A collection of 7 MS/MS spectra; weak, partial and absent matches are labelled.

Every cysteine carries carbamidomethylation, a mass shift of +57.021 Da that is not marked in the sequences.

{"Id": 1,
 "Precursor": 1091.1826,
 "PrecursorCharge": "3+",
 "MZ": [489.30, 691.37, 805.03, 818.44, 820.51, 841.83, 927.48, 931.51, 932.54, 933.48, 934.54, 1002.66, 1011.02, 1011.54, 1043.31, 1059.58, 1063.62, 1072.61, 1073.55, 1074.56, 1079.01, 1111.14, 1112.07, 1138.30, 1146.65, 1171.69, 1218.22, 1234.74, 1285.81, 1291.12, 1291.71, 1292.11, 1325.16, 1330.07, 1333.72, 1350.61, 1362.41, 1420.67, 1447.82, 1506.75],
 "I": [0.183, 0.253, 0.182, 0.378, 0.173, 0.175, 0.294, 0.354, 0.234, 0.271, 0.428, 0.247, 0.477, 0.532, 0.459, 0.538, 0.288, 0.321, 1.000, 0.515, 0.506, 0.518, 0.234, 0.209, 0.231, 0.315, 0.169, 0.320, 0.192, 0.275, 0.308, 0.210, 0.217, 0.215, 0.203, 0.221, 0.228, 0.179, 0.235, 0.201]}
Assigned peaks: 489.30 y4, 818.44 y7, 931.51 y8, 1002.66 y9, 1059.58 y10, 1146.65 y11, 1420.67 b13, 1063.62 b20++, 1073.55 b10-H2O, 1011.02 b19-H2O++, 1447.82 b28-H2O++, 1333.72 y26++ or b26-H2O++, 932.54 y8 13C, 1074.56 b10-H2O 13C
Interpretation: QDQYAPMSVAEQ[Deamidated]AVSLFTASSGALDDVEVNK
Confidence: low, 60%
Other contenders: QDQ[Deamidated]YAPMSVAEQAVSLFTASSGALDDVEVNK, very low, 10%; something else, very low, 30%
Positional isomers that this scan does not fully resolve.

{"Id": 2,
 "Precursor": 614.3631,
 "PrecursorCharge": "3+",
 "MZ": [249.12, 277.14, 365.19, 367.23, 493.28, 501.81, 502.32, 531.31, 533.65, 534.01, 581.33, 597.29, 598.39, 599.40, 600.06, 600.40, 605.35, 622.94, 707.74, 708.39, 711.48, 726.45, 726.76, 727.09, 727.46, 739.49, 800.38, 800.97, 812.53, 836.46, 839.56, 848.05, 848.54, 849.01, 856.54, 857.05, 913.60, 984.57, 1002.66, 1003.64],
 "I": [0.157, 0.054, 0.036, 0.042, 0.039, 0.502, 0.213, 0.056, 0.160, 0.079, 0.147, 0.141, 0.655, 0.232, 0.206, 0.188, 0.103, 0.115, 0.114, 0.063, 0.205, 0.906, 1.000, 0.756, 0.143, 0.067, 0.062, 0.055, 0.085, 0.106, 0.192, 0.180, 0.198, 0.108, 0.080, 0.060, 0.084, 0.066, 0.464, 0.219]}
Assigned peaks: 365.19 y3, 367.23 y6++, 848.54 y7, 1002.66 y9, 501.81 y9++, 598.39 b5, 711.48 b6, 839.56 b7, 812.53 b14++, 848.05 b15++, 984.57 y9-H2O, 581.33 b5-NH3, 599.40 b5 13C, 1003.64 y9 13C
Interpretation: [Carbamyl]-VRALDLKPGDRVLFAK
Confidence: high, 85%
Other contenders: something else, very low, 15%
Error: -0.5 ppm | Bond coverage: 8 of 15

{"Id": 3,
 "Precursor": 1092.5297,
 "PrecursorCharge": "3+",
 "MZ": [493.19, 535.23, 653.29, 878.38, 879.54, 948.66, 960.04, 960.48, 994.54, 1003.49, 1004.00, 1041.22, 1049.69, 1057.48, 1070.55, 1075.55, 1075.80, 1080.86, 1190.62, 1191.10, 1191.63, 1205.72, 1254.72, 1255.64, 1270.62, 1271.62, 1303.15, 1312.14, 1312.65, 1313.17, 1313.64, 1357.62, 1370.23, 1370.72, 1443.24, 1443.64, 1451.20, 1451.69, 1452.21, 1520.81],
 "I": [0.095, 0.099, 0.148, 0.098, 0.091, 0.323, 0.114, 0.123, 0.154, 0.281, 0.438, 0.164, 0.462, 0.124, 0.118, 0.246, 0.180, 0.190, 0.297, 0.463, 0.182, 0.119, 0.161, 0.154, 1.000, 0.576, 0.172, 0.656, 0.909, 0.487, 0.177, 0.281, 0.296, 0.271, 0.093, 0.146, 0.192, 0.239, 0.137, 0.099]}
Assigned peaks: 535.23 y5, 1270.62 y12, 1357.62 y13, 1190.62 y22++, 1254.72 y23++, 1312.65 y24++, 1451.20 y26++, 653.29 b6, 1205.72 b11, 1520.81 b14, 960.04 b17++, 1003.49 b18++, 1303.15 y24-H2O++, 994.54 b18-H2O++, 878.38 y16++ or b8-H2O, 1271.62 y12 13C
Interpretation: GVFAYN[Deamidated]DKPLVSIDFNHSPASSTYESSLTK
Confidence: high, 85%
Other contenders: something else, very low, 15%
Error: +0.1 ppm | Bond coverage: 9 of 29

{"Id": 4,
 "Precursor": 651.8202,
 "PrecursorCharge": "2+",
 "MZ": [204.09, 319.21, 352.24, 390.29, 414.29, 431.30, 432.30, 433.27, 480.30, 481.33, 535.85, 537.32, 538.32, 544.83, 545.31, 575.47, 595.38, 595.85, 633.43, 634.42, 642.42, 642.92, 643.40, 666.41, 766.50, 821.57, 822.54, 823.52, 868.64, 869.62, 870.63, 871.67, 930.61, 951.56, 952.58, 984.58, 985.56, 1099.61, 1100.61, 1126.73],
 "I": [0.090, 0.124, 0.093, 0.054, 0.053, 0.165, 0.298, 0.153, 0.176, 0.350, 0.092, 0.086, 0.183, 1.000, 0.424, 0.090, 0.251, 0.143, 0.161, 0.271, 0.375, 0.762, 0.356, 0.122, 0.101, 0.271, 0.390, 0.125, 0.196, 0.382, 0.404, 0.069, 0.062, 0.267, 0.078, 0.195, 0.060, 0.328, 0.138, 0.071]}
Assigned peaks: 204.09 y2, 319.21 y3, 390.29 y4, 537.32 y5, 666.41 y6, 822.54 y8, 951.56 y9, 544.83 y10++, 595.38 y11++, 352.24 b3, 481.33 b4, 538.32 b5, 766.50 b7, 984.58 b9, 1099.61 b10, 535.85 y10-H2O++, 642.92 precursor-H2O++, 823.52 y8 13C, 952.58 y9 13C, 985.56 b9 13C, 1100.61 b10 13C
Interpretation: ITHEGVEFAN[Deamidated]GK
Confidence: very high, 98%
Other contenders: none in contention
Error: +0.5 ppm | Bond coverage: 10 of 11

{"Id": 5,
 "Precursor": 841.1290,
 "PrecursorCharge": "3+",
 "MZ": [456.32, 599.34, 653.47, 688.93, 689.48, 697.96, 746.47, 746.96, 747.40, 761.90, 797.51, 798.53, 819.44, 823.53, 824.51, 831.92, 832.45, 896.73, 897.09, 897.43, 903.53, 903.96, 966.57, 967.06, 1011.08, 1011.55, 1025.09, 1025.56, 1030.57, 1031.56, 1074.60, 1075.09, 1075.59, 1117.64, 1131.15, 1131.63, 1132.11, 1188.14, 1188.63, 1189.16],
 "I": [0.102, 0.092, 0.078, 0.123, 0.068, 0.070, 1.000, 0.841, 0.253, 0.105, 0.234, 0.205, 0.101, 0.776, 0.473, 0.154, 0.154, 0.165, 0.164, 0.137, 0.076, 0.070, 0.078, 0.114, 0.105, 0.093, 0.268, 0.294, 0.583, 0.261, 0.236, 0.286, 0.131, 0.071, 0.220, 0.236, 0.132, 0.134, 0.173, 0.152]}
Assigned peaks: 1030.57 y11, 599.34 b5, 653.47 b11++, 688.93 b12++, 746.47 b13++, 903.53 b17++, 1025.09 b20++, 1074.60 b21++, 1131.15 b22++, 1188.14 b23++, 456.32 y4-NH3, 966.57 b19-H2O++, 1031.56 y11 13C
Interpretation: RAIEEPLRQIVAN[Deamidated]AGGEGSVVLNK
Confidence: high, 85%
Other contenders: RAIEEPLRQ[Deamidated]IVANAGGEGSVVLNK, very low, 5%
Positional isomers that this scan does not fully resolve.
Error: -0.3 ppm | Bond coverage: 9 of 23

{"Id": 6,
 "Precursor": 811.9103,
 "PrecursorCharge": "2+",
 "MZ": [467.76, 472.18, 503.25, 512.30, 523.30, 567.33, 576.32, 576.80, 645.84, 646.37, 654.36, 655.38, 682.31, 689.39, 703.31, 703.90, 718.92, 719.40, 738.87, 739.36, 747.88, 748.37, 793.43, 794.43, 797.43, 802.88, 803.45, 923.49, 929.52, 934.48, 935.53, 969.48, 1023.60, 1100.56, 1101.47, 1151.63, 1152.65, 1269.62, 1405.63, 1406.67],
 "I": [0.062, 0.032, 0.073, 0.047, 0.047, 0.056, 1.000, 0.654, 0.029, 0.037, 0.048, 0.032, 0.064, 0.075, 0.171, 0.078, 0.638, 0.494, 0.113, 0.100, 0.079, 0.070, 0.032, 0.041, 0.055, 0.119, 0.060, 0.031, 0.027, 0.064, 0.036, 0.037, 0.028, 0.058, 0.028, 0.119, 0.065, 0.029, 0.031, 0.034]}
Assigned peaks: 523.30 y5, 654.36 y6, 923.49 y8, 1151.63 y10, 576.32 y10++, 718.92 y13++, 472.18 b5, 969.48 b9, 1100.56 b10, 1405.63 b13, 703.31 b13++, 738.87 b14++, 793.43 y7-NH3, 682.31 b7-H2O, 802.88 precursor-H2O++, 1101.47 b10 13C, 1152.65 y10 13C, 1406.67 b13 13C
Interpretation: ADLGN[Deamidated]PMIRMPAHAK
Confidence: high, 90%
Other contenders: none in contention
Error: -0.5 ppm | Bond coverage: 7 of 14

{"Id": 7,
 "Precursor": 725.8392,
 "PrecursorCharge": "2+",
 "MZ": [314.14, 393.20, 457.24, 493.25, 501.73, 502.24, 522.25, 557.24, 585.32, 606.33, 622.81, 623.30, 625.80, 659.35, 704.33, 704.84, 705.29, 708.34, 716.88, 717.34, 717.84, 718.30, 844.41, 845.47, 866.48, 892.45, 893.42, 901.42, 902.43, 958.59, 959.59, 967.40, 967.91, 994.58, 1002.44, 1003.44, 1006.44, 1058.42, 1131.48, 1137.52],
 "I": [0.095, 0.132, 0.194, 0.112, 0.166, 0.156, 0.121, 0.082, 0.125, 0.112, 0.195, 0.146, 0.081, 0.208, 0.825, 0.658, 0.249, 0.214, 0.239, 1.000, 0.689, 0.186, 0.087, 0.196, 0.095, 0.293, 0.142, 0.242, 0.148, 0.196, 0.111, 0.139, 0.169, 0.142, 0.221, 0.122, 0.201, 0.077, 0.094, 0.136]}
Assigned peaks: 393.20 y3, 522.25 y4, 659.35 y5, 844.41 y7, 901.42 y8, 1002.44 y9, 501.73 y9++, 1131.48 y10, 622.81 y11++, 1058.42 b9, 704.33 b6-NH3, 716.88 precursor-H2O++, 902.43 y8 13C, 1003.44 y9 13C
Interpretation: [Carbamyl]-YLETGNAHEFAR
Confidence: high, 85%
Other contenders: something else, very low, 15%
Error: +0.1 ppm | Bond coverage: 8 of 11

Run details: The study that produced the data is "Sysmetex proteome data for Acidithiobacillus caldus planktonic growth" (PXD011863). Sample origin: Acidithiobacillus caldus. The digesting enzyme was trypsin. The instrument in this experiment was LTQ Orbitrap Elite. Low-resolution MS/MS; allow 0.5 m/z on fragment masses.